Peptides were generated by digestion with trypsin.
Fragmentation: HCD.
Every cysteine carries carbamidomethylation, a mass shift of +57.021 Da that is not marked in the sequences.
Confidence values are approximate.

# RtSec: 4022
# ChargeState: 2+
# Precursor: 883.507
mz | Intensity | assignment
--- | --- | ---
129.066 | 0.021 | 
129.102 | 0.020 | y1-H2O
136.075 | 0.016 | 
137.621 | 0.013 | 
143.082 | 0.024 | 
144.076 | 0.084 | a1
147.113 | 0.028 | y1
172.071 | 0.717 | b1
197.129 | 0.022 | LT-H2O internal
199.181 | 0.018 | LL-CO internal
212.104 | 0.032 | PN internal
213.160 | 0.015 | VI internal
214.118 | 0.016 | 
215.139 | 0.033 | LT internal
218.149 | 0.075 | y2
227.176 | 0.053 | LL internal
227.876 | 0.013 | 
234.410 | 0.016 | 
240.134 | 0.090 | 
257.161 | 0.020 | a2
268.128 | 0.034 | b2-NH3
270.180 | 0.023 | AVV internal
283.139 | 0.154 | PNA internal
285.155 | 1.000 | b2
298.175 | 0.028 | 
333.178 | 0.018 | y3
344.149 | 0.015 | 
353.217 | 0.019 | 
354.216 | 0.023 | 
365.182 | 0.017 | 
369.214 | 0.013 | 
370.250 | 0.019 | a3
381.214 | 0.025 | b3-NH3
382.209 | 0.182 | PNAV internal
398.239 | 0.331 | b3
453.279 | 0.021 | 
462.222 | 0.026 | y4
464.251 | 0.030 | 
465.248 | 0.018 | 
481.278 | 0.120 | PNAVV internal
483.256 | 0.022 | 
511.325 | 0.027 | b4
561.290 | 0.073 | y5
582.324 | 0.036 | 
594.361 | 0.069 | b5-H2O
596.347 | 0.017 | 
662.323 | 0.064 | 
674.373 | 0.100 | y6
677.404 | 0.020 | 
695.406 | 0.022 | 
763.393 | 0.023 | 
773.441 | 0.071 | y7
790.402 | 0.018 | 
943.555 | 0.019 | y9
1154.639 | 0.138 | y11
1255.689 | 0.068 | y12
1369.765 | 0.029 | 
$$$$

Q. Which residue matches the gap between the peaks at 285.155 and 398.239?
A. Here the gap is 113.084, a match for leucine or isoleucine (L/I) with its residue mass of 113.084.

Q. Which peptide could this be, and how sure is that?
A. (carb)-QLLLTPNAVVIVEDAK
Estimated confidence: 99%

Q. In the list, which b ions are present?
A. b1, b2, b3 and b4.

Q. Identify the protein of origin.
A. Unconventional myosin-Ic (MYO1C, O00159), residues 939 to 954.

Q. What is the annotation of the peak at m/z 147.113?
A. m/z 147.113: y1, the last residue (K), charge 1+.